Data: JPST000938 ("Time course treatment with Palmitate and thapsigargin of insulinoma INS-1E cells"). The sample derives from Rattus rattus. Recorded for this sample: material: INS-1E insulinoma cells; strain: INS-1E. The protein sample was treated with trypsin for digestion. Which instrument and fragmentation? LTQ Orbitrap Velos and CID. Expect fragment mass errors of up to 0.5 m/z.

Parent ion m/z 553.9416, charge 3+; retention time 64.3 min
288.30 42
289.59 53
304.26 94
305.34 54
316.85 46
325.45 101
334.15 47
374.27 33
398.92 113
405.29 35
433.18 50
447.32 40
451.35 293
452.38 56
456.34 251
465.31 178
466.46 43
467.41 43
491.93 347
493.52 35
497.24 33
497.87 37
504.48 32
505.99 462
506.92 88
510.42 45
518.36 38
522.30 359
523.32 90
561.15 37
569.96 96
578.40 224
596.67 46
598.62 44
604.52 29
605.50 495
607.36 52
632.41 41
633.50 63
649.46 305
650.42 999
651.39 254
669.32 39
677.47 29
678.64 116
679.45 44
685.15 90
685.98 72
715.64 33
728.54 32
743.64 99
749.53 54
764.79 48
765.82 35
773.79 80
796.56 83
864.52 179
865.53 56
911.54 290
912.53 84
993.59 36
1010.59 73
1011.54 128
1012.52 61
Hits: {"[iTRAQ8plex]-C[Carbamidomethyl]LAM[Oxidation]DVQAFER": "confident, 99%"}
PTMs: an iTRAQ 8-plex tag on the N-terminus, carbamidomethylation on C1 and oxidation on M4
Monoisotopic mass: 1658.8063 Da
Bond coverage: 10 of 10
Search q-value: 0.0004
From protein: cAMP-dependent protein kinase type II-beta regulatory subunit (Prkar2b, P12369)
Position in protein: 371-381
Peak assignments: 304.26 -> y2 | 451.35 -> y3 | 522.30 -> y4 | 650.42 -> y5 | 749.53 -> y6 | 864.52 -> y7 | 1011.54 -> y8 | 465.31 -> b1 | 578.40 -> b2 | 649.46 -> b3 | 796.56 -> b4 | 398.92 -> b4^2+ | 911.54 -> b5 | 456.34 -> b5^2+ | 1010.59 -> b6 | 505.99 -> b6^2+ | 569.96 -> b7^2+ | 605.50 -> b8^2+ | 743.64 -> b10^2+ | 325.45 -> b3^2+ or y5^2+ | 452.38 -> y3 isotope | 466.46 -> b1 isotope | 523.32 -> y4 isotope | 651.39 -> y5 isotope | 865.53 -> y7 isotope | 912.53 -> b5 isotope | 1012.52 -> y8 isotope